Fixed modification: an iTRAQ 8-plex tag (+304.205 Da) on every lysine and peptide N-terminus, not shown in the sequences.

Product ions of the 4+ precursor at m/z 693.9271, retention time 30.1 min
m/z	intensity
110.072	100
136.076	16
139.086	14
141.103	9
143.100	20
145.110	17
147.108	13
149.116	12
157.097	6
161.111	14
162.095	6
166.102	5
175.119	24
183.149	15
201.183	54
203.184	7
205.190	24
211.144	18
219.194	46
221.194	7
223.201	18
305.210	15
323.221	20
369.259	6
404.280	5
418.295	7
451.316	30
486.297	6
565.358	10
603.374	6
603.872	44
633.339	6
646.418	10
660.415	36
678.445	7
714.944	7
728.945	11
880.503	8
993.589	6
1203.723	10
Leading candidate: KAGGLGNIHIPLLSDLNK
P(correct): 0.99
PTMs: only the fixed ones
Theoretical neutral mass: 2771.6790 Da
Explained intensity: 41%
Backbone bonds with an ion: 10 of 17
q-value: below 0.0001
Ion assignments: {"H immonium": 110.07, "cleaved tag": 305.21, "b1 2+": 369.26, "y1": 451.32, "b9 3+": 486.30, "y2": 565.36, "b7 2+": 603.87, "b8 2+": 660.42, "y3": 678.45, "b9 2+": 728.95, "y5": 880.50, "y6": 993.59, "y8": 1203.72}

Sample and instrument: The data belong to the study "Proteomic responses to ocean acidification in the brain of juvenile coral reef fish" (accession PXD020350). Taxon: Acanthochromis polyacanthus. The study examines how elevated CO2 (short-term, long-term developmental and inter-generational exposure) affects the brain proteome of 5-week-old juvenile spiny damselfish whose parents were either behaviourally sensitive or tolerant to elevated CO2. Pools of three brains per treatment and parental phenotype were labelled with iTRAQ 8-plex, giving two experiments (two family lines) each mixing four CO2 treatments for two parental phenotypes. The sample: material: whole brain; time: juvenile, 5 weeks old; extract: protein, tryptic peptides, SCX fractionated; mixed channels: control and elevated CO2 (short-term, long-term, inter-generational) for sensitive and tolerant parental phenotypes. The peptides come from proteins digested with trypsin. Data acquired on Q Exactive HF.